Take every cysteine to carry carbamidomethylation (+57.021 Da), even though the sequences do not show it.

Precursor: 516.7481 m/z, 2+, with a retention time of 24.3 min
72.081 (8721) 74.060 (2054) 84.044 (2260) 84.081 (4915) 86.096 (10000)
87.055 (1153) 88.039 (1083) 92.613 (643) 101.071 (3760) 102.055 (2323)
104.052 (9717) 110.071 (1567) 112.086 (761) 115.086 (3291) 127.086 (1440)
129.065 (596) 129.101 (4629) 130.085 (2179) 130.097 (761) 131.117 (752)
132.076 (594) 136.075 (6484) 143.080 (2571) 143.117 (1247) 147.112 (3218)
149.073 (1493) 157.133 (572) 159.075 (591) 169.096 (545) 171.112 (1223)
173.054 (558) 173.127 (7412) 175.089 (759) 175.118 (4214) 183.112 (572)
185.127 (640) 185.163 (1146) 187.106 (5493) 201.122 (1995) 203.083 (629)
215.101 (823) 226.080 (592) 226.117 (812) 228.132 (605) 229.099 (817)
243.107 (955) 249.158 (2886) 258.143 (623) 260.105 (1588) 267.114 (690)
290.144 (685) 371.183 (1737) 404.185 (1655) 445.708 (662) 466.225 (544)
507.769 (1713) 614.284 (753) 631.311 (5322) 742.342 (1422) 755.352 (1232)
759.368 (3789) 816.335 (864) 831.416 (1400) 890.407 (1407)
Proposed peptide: AAMQNLNDR (prob. 0.99)
Modifications: none
Molecular formula: C40H69N15O15S
Calculated mass: 1031.4818 Da
Precursor mass error: -0.2 ppm
Explained intensity: 41%
Bonds covered: 6 of 8
From protein: Keratin, type I cytoskeletal 13-like (LOC115575999, A0A671WD04)
Location: 76-84
Residues the ladder does not order: N5-L6
Explained peaks:
* 84.04 = immonium Q-NH3
* 86.10 = immonium L/I
* 87.06 = immonium N
* 88.04 = immonium D
* 101.07 = immonium Q
* 104.05 = immonium M
* 112.09 = immonium R-NH3
* 115.09 = a2
* 143.08 = b2
* 175.12 = y1
* 290.14 = y2
* 371.18 = y6-H2O²⁺
* 404.19 = y3
* 445.71 = y7²⁺
* 614.28 = y5-NH3
* 631.31 = y5
* 742.34 = y6-NH3
* 759.37 = y6
* 890.41 = y7

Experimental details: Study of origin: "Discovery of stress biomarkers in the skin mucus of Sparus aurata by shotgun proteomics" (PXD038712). Organism(s): Sparus aurata. Recorded for this sample: material: skin mucus; treatment: repeated net-handling. The proteins were cleaved with trypsin. The instrument was Q Exactive.